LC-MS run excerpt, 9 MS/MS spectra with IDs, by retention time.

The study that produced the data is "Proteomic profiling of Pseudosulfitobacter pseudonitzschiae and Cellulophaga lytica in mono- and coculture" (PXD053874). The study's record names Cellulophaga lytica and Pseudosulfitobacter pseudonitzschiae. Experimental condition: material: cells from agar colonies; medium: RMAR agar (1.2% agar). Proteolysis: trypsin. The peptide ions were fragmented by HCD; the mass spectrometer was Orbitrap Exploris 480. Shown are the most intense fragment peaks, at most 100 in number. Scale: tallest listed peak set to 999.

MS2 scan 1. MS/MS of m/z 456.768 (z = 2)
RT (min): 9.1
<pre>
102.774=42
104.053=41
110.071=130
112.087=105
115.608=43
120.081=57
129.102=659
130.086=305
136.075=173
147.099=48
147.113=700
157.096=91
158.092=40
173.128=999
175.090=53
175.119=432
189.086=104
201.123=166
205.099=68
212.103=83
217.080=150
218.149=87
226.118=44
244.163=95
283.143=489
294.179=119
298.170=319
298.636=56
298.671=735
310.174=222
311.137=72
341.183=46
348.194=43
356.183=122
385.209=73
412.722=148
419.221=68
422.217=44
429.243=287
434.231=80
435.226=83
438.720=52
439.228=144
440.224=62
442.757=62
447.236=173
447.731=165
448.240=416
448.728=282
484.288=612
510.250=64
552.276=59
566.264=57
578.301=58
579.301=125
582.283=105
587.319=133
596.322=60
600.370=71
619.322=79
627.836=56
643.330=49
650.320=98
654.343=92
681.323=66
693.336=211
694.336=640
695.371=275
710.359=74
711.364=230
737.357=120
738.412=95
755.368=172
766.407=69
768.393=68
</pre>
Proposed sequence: LRVDPNAK - strong
Modified residues: none
Share of listed intensity explained: 26%
Fragment matches: 147.113 (y1 +K), 218.149 (y2 +A), 429.243 (y4 +PN), 643.330 (y6 +VD), 484.288 (b4), 695.371 (b6 +PN), 348.194 (b6^2), 766.407 (b7 +A), 129.102 (y1-H2O), 130.086 (y1-NH3), 201.123 (y2-NH3), 112.087 (Imm-R-NH3)

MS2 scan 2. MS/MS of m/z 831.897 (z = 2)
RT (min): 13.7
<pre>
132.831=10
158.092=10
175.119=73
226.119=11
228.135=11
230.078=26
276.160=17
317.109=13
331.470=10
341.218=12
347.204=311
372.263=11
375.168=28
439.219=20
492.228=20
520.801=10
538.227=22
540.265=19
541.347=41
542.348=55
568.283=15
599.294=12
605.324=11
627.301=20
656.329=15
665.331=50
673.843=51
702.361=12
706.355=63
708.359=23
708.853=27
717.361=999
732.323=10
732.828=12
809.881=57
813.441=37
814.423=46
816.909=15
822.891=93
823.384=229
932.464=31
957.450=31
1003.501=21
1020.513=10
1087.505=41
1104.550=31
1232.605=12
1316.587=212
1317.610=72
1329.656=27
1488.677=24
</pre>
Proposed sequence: NDSPQTASRPFDATR - strong
Modified residues: none
Share of listed intensity explained: 78%
Fragment matches: 175.119 (y1 +R), 347.204 (y3 +AT), 706.355 (y6 +PFD), 1020.513 (y9 +ASR), 673.843 (y12^2 +PQT), 717.361 (y13^2 +S), 230.078 (b2 +ND), 317.109 (b3 +S), 957.450 (b9), 1316.587 (b12 +PFD), 1488.677 (b14 +AT), 158.092 (y1-NH3), 932.464 (y8-NH3), 1003.501 (y9-NH3), 1104.550 (y10-NH3), 1232.605 (y11-NH3), 1329.656 (y12-NH3), 665.331 (y12-NH3^2), 708.359 (y13-H2O^2), 708.853 (y13-NH3^2), 822.891 (precursor-H2O^2), 823.384 (precursor-NH3^2), 226.119 (int(PQ))

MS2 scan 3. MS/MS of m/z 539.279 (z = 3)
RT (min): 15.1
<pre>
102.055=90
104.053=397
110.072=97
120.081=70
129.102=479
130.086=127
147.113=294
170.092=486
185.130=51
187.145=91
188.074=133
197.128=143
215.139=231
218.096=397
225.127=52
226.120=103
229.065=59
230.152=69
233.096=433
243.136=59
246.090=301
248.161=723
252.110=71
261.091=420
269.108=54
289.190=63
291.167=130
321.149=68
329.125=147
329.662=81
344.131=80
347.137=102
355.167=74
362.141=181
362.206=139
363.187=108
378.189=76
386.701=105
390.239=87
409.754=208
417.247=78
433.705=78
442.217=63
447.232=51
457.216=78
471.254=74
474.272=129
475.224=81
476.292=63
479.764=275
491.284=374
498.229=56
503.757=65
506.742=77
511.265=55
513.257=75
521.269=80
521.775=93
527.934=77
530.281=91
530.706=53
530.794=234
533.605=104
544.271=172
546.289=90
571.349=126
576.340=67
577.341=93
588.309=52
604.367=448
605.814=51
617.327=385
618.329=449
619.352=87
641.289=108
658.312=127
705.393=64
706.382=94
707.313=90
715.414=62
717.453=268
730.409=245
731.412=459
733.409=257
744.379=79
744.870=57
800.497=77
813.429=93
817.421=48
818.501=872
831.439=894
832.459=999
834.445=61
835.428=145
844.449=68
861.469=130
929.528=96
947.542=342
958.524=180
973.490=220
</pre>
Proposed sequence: KFMHNPQEITVGSK - strong
Modified residues: none
Share of listed intensity explained: 26%
Fragment matches: 147.113 (y1 +K), 291.167 (y3 +GS), 390.239 (y4 +V), 491.284 (y5 +T), 604.367 (y6 +I), 733.409 (y7 +E), 861.469 (y8 +Q), 958.524 (y9 +P), 479.764 (y9^2), 744.379 (y13^2), 544.271 (b4), 658.312 (b5 +N), 329.662 (b5^2), 378.189 (b6^2 +P), 442.217 (b7^2 +Q), 506.742 (b8^2 +E), 129.102 (y1-H2O), 130.086 (y1-NH3), 844.449 (y8-NH3), 471.254 (y9-NH3^2), 641.289 (b5-NH3), 321.149 (b5-NH3^2), 433.705 (b7-NH3^2), 498.229 (b8-NH3^2), 533.605 (precursor-NH3^3), 102.055 (Imm-E), 104.053 (Imm-M), 110.072 (Imm-H), 120.081 (Imm-F)
Likely co-fragmented peptide: METLIKDTK (2+), giving 248.161 (y2), 261.091 (b2), 362.141 (b3), 363.187 (y3), 475.224 (b4), 588.309 (b5), 717.453 (y6), 818.501 (y7), 947.542 (y8)

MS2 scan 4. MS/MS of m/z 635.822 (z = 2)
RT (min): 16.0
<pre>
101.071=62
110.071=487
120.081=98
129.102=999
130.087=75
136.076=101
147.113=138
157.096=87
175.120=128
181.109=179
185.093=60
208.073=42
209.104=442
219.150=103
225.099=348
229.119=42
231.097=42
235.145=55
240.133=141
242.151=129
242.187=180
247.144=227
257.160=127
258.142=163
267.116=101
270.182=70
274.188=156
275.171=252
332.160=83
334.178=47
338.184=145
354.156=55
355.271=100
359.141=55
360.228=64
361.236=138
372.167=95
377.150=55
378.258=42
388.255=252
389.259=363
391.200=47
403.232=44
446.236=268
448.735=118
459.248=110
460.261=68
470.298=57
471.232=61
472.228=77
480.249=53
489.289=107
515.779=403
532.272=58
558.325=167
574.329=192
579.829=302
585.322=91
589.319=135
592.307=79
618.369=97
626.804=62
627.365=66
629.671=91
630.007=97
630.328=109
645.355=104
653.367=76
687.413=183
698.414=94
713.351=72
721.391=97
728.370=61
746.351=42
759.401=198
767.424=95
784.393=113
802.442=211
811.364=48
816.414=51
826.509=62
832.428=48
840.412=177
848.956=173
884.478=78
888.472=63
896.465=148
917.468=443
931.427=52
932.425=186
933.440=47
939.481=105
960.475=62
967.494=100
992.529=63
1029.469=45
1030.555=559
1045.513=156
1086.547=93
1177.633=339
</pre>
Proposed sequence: SPFVSEEYKGK - strong
Modified residues: none
Share of listed intensity explained: 15%
Fragment matches: 147.113 (y1 +K), 840.412 (y7), 939.481 (y8 +V), 1086.547 (y9 +F), 592.307 (y10^2 +P), 185.093 (b2 +SP), 332.160 (b3 +F), 129.102 (y1-H2O), 130.087 (y1-NH3), 157.096 (a2), 120.081 (Imm-F), 136.076 (Imm-Y)
Likely co-fragmented peptide: LKIDDIKPSSR (2+), giving 175.120 (y1), 242.187 (b2), 355.271 (b3), 446.236 (y4), 470.298 (b4), 574.329 (y5), 585.322 (b5), 687.413 (y6), 698.414 (b6), 802.442 (y7), 826.509 (b7), 917.468 (y8), 1030.555 (y9)

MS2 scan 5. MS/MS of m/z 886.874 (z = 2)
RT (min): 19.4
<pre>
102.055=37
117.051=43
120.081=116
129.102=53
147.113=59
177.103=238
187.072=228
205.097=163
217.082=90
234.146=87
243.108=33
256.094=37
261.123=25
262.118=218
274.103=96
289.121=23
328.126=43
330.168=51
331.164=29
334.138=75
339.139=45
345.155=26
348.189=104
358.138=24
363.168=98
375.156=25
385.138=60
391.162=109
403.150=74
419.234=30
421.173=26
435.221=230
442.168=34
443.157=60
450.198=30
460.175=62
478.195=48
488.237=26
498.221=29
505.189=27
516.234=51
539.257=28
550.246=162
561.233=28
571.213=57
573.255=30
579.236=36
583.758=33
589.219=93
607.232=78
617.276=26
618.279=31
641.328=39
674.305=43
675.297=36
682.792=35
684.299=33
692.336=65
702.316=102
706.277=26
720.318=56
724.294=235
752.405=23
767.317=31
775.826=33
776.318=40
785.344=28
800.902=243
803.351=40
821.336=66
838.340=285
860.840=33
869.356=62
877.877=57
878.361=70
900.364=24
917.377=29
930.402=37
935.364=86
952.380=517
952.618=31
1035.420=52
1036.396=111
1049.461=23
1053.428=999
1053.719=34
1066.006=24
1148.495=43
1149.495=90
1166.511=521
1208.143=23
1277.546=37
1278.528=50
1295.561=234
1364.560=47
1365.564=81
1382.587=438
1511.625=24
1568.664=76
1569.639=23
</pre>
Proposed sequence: GFGESELTNNC[+71.0371]DSNSK - strong
Fragment matches: 147.113 (y1 +K), 234.146 (y2 +S), 348.189 (y3 +N), 435.221 (y4 +S), 550.246 (y5 +D), 724.294 (y6 +C[+71.0371]), 838.340 (y7 +N), 952.380 (y8 +N), 1053.428 (y9 +T), 1166.511 (y10 +L), 583.758 (y10^2), 1295.561 (y11 +E), 1382.587 (y12 +S), 1511.625 (y13 +E), 1568.664 (y14 +G), 205.097 (b2 +GF), 262.118 (b3 +G), 391.162 (b4 +E), 478.195 (b5 +S), 607.232 (b6 +E), 720.318 (b7 +L), 1049.461 (b10 +TNN), 129.102 (y1-H2O), 331.164 (y3-NH3), 706.277 (y6-H2O), 935.364 (y8-NH3), 1035.420 (y9-H2O), 1036.396 (y9-NH3), 1148.495 (y10-H2O), 1149.495 (y10-NH3), 1277.546 (y11-H2O), 1278.528 (y11-NH3), 1364.560 (y12-H2O), 1365.564 (y12-NH3), 682.792 (y12-H2O^2), 775.826 (y14-H2O^2), 776.318 (y14-NH3^2), 589.219 (b6-H2O), 702.316 (b7-H2O), 803.351 (b8-H2O), 177.103 (a2), 363.168 (a4), 450.198 (a5), 877.877 (precursor-H2O^2), 878.361 (precursor-NH3^2), 187.072 (int(GE)), 217.082 (int(ES)), 256.094 (int(GES-H2O)), 274.103 (int(GES)), 330.168 (int(SEL)), 334.138 (int(FGE)), 421.173 (int(FGES)), 102.055 (Imm-E), 120.081 (Imm-F)

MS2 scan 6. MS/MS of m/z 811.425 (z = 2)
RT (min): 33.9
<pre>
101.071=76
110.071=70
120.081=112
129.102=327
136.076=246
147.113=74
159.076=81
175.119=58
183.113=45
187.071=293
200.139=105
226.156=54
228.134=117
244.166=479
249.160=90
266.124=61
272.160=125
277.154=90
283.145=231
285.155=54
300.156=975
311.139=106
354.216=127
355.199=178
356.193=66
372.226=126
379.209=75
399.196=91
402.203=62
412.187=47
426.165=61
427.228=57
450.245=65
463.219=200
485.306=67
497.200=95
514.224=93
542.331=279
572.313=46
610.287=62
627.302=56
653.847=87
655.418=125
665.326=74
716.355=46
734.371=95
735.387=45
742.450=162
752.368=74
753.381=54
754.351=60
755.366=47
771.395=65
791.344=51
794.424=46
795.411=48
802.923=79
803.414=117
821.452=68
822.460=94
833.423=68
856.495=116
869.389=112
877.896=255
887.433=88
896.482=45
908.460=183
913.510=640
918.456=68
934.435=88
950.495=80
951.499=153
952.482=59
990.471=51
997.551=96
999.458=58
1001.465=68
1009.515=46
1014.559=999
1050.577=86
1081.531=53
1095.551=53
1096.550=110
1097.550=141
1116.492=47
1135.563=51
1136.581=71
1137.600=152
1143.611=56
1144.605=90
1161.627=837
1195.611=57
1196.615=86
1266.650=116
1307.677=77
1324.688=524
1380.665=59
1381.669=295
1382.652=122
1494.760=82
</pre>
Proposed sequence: KIDESVESAFEVLR - strong
Modified residues: none
Share of listed intensity explained: 3%
Fragment matches: 175.119 (y1 +R), 821.452 (y7), 950.495 (y8 +E), 1380.665 (y12), 120.081 (Imm-F)

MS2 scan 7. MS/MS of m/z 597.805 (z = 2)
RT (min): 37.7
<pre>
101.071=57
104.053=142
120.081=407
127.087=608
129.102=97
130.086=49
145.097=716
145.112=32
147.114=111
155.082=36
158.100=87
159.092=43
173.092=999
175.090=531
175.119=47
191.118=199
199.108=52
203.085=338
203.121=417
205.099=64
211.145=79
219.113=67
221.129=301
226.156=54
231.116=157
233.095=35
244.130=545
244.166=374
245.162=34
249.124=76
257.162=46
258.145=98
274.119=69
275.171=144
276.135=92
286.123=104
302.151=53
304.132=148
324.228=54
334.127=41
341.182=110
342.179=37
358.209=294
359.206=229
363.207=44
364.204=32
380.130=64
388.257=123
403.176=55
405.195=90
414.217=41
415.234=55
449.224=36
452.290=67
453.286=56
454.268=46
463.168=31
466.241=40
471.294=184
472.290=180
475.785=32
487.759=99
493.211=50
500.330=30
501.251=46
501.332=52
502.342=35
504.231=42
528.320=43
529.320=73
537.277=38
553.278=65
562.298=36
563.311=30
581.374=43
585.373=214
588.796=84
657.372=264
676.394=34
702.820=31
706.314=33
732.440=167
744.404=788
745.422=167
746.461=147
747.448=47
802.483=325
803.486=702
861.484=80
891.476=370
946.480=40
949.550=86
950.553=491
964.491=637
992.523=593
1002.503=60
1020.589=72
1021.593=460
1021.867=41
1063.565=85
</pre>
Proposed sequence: AMTFSWLNPK - very strong
Modified residues: none
Share of listed intensity explained: 34%
Fragment matches: 147.114 (y1 +K), 244.166 (y2 +P), 358.209 (y3 +N), 471.294 (y4 +L), 657.372 (y5 +W), 744.404 (y6 +S), 891.476 (y7 +F), 992.523 (y8 +T), 203.085 (b2 +AM), 304.132 (b3 +T), 129.102 (y1-H2O), 130.086 (y1-NH3), 226.156 (y2-H2O), 341.182 (y3-NH3), 453.286 (y4-H2O), 454.268 (y4-NH3), 487.759 (y8-H2O^2), 553.278 (y9-H2O^2), 286.123 (b3-H2O), 175.090 (a2), 276.135 (a3), 588.796 (precursor-H2O^2), 414.217 (int(WLN)), 104.053 (Imm-M), 120.081 (Imm-F), 159.092 (Imm-W)
Likely co-fragmented peptide: TAAFGFPLIQK (2+), giving 173.092 (b2), 244.130 (b3), 275.171 (y2), 388.257 (y3), 802.483 (y7), 949.550 (y8), 1020.589 (y9)

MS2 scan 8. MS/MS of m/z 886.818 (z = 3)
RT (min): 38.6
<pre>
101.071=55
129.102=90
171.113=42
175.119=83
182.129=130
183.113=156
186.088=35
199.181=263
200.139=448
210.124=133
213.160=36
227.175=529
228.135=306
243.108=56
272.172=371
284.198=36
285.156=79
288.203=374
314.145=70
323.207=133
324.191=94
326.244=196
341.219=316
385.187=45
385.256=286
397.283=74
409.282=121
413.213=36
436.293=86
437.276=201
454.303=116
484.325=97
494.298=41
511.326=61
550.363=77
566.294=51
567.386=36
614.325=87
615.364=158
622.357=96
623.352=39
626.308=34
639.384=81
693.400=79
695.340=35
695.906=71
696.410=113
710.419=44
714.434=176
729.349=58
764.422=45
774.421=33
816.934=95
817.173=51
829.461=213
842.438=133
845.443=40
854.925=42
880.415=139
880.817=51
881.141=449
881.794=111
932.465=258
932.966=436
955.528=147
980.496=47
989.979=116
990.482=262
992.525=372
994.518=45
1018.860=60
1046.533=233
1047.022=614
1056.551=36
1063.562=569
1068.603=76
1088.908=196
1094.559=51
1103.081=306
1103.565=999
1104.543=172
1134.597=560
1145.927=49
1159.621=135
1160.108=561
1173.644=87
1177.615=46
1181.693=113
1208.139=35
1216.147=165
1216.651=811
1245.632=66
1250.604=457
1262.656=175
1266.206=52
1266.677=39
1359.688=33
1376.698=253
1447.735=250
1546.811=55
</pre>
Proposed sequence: QVLIIIDGVRVSDPSSVGQEYDLR - strong
Modified residues: none
Share of listed intensity explained: 32%
Fragment matches: 175.119 (y1 +R), 288.203 (y2 +L), 566.294 (y4 +YD), 695.340 (y5 +E), 880.415 (y7 +GQ), 1250.604 (y11), 932.465 (y17^2), 989.979 (y18^2 +D), 1216.147 (y22^2), 228.135 (b2 +QV), 341.219 (b3 +L), 454.303 (b4 +I), 567.386 (b5 +I), 1094.559 (y20-NH3^2), 210.124 (b2-H2O), 323.207 (b3-H2O), 324.191 (b3-NH3), 436.293 (b4-H2O), 437.276 (b4-NH3), 550.363 (b5-NH3), 695.906 (b13-H2O^2), 101.071 (a1), 200.139 (a2), 881.141 (precursor-NH3^3), 285.156 (int(VGQ)), 326.244 (int(VLI)), 696.410 (b13-H2O^2 M+1), 932.966 (y17^2 M+1), 990.482 (y18^2 M+1)

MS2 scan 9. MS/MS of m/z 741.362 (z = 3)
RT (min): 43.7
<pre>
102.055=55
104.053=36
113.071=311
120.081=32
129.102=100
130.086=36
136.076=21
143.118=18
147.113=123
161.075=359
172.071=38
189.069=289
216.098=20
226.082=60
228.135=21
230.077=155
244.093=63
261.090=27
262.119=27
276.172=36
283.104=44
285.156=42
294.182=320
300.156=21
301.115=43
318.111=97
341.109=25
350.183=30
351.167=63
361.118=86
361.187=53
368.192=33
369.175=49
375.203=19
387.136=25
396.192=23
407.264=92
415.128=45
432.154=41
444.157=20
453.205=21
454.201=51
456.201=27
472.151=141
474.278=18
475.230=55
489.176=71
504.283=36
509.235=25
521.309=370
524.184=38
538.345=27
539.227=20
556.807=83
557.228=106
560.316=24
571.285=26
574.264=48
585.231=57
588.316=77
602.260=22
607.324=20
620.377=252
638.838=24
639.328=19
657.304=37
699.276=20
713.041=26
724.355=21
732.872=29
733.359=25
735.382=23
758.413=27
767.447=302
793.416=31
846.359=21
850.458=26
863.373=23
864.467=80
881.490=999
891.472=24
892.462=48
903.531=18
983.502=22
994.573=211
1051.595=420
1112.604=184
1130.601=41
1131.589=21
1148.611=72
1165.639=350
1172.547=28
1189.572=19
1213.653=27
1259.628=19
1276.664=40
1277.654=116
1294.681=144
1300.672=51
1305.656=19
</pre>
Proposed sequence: DNMYIADVSTPAQMFHILR - strong
Modified residues: none
Share of listed intensity explained: 10%
Fragment matches: 538.345 (y4), 1112.604 (y9), 556.807 (y9^2), 1213.653 (y10 +T), 607.324 (y10^2), 1300.672 (y11 +S), 793.416 (y14^2 +ADV), 230.077 (b2 +DN), 361.118 (b3 +M), 524.184 (b4 +Y), 104.053 (Imm-M), 120.081 (Imm-F), 136.076 (Imm-Y)
Likely co-fragmented peptide: GMENGINFVNIFK (2+), giving 147.113 (y1), 189.069 (b2), 294.182 (y2), 318.111 (b3), 407.264 (y3), 432.154 (b4), 489.176 (b5), 521.309 (y4), 602.260 (b6), 620.377 (y5), 767.447 (y6), 863.373 (b8), 881.490 (y7), 994.573 (y8), 1051.595 (y9), 1165.639 (y10), 1189.572 (b11), 1294.681 (y11)